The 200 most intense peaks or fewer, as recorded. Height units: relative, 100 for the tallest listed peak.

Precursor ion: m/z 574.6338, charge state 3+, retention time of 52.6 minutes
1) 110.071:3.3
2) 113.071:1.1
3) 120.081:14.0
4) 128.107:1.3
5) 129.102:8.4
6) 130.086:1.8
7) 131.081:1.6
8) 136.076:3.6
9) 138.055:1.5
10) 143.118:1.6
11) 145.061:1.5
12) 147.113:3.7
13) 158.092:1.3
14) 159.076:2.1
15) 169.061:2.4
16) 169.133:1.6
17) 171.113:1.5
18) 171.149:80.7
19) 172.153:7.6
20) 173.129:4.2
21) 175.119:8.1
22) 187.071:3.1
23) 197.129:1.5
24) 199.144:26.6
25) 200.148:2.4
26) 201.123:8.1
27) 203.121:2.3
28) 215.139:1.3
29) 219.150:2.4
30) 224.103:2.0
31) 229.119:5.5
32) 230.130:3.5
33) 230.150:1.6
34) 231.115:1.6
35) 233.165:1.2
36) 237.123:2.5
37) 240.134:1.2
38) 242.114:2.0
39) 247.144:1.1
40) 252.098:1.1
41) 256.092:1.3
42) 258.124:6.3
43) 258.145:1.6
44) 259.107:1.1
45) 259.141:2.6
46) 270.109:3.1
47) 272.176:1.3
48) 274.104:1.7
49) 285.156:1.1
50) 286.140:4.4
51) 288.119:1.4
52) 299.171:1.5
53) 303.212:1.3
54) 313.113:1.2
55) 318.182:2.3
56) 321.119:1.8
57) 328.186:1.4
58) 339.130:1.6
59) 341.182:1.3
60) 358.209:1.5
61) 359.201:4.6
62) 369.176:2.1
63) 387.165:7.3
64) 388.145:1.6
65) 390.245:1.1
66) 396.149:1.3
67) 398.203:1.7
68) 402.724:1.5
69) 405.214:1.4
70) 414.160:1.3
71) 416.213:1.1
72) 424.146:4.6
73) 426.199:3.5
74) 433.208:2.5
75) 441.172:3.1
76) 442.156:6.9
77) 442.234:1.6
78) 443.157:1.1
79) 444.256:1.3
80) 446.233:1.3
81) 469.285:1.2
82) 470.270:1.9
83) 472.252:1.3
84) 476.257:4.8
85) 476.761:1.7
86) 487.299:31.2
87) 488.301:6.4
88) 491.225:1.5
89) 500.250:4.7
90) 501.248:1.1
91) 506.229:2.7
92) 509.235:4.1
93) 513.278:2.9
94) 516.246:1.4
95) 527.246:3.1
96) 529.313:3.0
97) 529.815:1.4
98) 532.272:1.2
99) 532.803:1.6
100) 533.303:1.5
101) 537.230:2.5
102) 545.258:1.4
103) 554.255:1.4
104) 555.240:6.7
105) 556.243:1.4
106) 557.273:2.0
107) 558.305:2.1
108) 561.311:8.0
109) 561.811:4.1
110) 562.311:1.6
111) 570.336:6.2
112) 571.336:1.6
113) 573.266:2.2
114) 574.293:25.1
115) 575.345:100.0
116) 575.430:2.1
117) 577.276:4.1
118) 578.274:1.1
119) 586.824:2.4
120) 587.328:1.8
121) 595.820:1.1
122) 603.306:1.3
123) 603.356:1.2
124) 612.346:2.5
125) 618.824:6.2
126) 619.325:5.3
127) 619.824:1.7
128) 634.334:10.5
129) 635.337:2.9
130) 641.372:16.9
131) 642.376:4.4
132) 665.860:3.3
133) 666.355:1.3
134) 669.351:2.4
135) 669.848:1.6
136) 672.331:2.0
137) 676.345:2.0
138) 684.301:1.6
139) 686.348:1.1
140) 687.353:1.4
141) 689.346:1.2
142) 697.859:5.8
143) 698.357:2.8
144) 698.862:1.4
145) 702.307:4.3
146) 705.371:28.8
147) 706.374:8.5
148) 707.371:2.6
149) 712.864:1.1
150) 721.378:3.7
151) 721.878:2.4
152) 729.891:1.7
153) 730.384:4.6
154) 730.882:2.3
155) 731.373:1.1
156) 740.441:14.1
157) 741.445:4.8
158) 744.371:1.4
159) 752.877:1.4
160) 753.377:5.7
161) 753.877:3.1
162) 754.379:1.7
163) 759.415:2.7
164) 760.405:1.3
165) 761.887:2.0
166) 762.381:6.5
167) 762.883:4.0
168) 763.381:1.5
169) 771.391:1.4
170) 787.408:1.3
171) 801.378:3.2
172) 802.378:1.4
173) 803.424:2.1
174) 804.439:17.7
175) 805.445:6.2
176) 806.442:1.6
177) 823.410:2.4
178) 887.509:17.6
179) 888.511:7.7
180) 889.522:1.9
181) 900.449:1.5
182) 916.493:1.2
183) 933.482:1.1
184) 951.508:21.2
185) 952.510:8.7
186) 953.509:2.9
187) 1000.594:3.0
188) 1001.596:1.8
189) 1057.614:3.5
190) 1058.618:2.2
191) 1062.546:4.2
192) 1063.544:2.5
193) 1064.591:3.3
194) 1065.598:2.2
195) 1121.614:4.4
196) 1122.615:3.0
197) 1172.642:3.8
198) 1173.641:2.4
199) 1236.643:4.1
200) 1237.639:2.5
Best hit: VVEGTN[Deamidated]GLFVAM[Oxidation]PSRK - 0.99
PTMs: deamidation on N6 and oxidation on M12
Formula: C75H124N20O24S
Theoretical neutral mass: 1720.8818 Da
Mass error: -1.3 ppm
Cleavages seen: 14 of 15
Protein: Putative septation protein SpoVG (spoVG, A0A857DDQ2)
Residues the ladder does not order: none
Explained peaks: 147.113 y1, 303.212 y2, 390.245 y3, 487.299 y4, 634.334 y5, 705.371 y6, 804.439 y7, 402.724 y7++, 951.508 y8, 476.257 y8++, 1064.591 y9, 532.803 y9++, 1121.614 y10, 561.311 y10++, 1236.643 y11, 618.824 y11++, 669.351 y12++, 697.859 y13++, 762.381 y14++, 199.144 b2, 328.186 b3, 771.391 b8, 129.102 y1-H2O, 130.086 y1-NH3, 469.285 y4-H2O, 470.270 y4-NH3, 570.336 y5-CH4SO, 641.372 y6-CH4SO, 740.441 y7-CH4SO, 787.408 y7-NH3, 887.509 y8-CH4SO, 444.256 y8-CH4SO++, 1000.594 y9-CH4SO, 1057.614 y10-CH4SO, 529.313 y10-CH4SO++, 1172.642 y11-CH4SO, 586.824 y11-CH4SO++, 665.860 y13-CH4SO++, 689.346 y13-NH3++, 730.384 y14-CH4SO++, 753.377 b8-H2O, 900.449 b9-H2O, 171.149 a2, 131.081 int. GT-CO, 143.118 int. GL-CO, 159.076 int. GT, 169.061 int. EG-H2O, 171.113 int. GL, 187.071 int. EG, 201.123 int. VE-CO, 219.150 int. FV-CO, 229.119 int. VE, 247.144 int. FV, 256.092 int. GTN[Deamidated]-H2O, 270.109 int. EGT-H2O, 274.104 int. GTN[Deamidated], 286.140 int. VEG, 288.119 int. EGT, 318.182 int. GLF, 433.208 int. N[Deamidated]GLF, 120.081 imm F, 172.153 a2 M+1, 200.148 b2 M+1, 476.761 y8++ M+1, 488.301 y4 M+1, 529.815 y10-CH4SO++ M+1, 533.303 y9++ M+1, 561.811 y10++ M+1, 562.311 y10++ M+2, 571.336 y5-CH4SO M+1, 587.328 y11-CH4SO++ M+1, 619.325 y11++ M+1, 619.824 y11++ M+2, 635.337 y5 M+1, 642.376 y6-CH4SO M+1, 669.848 y12++ M+1, 698.357 y13++ M+1, 698.862 y13++ M+2, 706.374 y6 M+1, 707.371 y6 M+2, 730.882 y14-CH4SO++ M+1, 741.445 y7-CH4SO M+1, 754.379 b8-H2O M+1, 762.883 y14++ M+1, 763.381 y14++ M+2, 805.445 y7 M+1, 806.442 y7 M+2, 888.511 y8-CH4SO M+1, 889.522 y8-CH4SO M+2, 952.510 y8 M+1, 953.509 y8 M+2, 1001.596 y9-CH4SO M+1, 1058.618 y10-CH4SO M+1, 1065.598 y9 M+1, 1122.615 y10 M+1, 1173.641 y11-CH4SO M+1, 1237.639 y11 M+1

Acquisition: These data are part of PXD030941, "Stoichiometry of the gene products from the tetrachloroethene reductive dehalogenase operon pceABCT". Derived from Dehalobacter restrictus. Enzyme used for proteolysis: trypsin. Precursors were fragmented using HCD; instrument: Orbitrap Exploris 480.